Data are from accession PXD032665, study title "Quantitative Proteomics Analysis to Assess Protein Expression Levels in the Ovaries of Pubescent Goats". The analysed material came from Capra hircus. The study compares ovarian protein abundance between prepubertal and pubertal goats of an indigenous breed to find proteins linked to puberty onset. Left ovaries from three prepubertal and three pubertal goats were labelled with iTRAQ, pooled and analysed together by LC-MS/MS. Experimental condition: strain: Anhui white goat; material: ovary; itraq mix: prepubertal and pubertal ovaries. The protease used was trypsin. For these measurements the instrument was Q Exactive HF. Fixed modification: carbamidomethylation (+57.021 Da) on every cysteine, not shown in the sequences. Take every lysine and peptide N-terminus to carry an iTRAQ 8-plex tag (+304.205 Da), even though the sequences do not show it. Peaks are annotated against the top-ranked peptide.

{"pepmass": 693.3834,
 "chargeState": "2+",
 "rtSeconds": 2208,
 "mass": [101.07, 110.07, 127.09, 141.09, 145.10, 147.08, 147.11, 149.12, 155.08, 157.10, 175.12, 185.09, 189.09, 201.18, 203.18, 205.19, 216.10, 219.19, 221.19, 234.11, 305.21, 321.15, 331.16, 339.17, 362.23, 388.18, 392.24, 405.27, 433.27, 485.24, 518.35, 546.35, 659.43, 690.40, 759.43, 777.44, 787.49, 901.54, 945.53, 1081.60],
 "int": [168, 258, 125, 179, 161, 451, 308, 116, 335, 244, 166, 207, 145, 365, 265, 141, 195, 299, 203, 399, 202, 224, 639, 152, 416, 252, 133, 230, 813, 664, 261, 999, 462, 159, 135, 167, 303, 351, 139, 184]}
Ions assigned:
ion	m/z
y1 +Q	147.08
y2 +S	234.11
y3 +P	331.16
y4 +G	388.18
y5 +P	485.24
b1 +G	362.23
b2 +A	433.27
b3 +L	546.35
b4 +L	659.43
b5 +Q	787.49
b6 +N	901.54
y2-H2O	216.10
a2	405.27
a3	518.35
int PG-CO	127.09
int PG	155.08
int PS-CO	157.10
int PS	185.09
int PGPS	339.17
imm. Q	101.07
whole tag	305.21
Assignment: GALLQNPGPSQ
Certainty: 0.99
Other candidates: nothing close
Formula: C53[13C]7H100N17[15N]O19
Error: -6.8 ppm
Bond coverage: 10 of 10
Species: Capra hircus